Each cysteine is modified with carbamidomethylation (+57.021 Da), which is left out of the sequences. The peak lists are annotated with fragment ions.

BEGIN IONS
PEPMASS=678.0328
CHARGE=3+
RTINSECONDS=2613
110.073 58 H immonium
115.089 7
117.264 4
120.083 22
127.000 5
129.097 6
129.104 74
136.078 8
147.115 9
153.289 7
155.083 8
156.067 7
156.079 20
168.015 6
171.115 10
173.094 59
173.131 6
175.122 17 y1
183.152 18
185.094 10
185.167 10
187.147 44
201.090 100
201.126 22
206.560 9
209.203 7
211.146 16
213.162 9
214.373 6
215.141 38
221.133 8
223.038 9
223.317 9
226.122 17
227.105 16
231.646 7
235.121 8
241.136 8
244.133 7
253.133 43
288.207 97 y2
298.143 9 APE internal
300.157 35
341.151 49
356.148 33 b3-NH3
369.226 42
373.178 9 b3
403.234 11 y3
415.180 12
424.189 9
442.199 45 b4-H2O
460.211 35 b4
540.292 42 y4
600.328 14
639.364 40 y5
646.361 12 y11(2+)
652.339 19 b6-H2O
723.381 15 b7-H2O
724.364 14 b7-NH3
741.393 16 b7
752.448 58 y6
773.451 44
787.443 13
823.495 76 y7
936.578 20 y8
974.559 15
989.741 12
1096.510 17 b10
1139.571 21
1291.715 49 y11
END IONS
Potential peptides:
  EDKSPIAPEELALVHN(+0.98)LR: 0.99
PTMs: deamidation on N16 | Elemental formula: C89H146N24O30 | Theoretical neutral mass: 2031.0637 Da | Explained intensity: 42% | Bonds covered: 11 of 17 | Protein match: Small ribosomal subunit protein mS29 (DAP3, P51398) | Location: 277-294 | Organism: Homo sapiens | Precursor neutral mass: 2031.077 Da | Residues whose order the peaks leave open: E1-K3, P5-A7, P8-E10

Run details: Sample from Homo sapiens. The protein sample was treated with trypsin for digestion. Dissociation method: HCD.